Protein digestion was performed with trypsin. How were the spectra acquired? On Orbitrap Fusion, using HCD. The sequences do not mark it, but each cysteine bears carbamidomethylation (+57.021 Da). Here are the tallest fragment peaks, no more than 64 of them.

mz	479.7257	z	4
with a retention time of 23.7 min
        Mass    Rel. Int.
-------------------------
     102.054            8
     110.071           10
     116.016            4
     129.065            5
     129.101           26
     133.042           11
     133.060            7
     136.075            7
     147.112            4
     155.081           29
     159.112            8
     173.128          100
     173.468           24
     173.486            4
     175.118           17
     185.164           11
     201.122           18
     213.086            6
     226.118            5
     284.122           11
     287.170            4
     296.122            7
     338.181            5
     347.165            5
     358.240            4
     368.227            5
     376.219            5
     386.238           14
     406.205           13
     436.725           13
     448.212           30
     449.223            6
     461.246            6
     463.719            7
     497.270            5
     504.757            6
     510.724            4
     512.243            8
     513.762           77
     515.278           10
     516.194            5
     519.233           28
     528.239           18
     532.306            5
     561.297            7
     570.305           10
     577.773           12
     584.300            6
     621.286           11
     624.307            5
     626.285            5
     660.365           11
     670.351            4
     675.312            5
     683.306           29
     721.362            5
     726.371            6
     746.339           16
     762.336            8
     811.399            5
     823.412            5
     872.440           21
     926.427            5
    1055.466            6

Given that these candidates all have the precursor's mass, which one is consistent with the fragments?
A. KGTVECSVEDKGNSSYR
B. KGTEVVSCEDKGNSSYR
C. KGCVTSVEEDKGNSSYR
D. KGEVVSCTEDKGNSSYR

The peptide is KGTVECSVEDKGNSSYR (A). The b and y ion matches total 19 for A, 14 for B, 12 for C and 12 for D.

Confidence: 99%
Ion assignments:
* 102.054 = imm. E
* 133.042 = imm. C(cam)
* 136.075 = imm. Y
* 175.118 = y(1)
* 287.170 = b(3)
* 338.181 = y(2)
* 358.240 = a(4)
* 368.227 = b(4)-H2O
* 386.238 = b(4)
* 406.205 = y(7)++
* 463.719 = y(8)++
* 497.270 = b(5)-H2O
* 512.243 = y(4)
* 515.278 = b(5)
* 519.233 = y(9)-H2O++
* 528.239 = y(9)++
* 577.773 = y(10)++
* 621.286 = y(11)++
* 626.285 = y(5)
* 675.312 = b(6)
* 683.306 = y(6)
* 746.339 = b(14)++
* 762.336 = b(7)
* 811.399 = y(7)
* 926.427 = y(8)
* 1055.466 = y(9)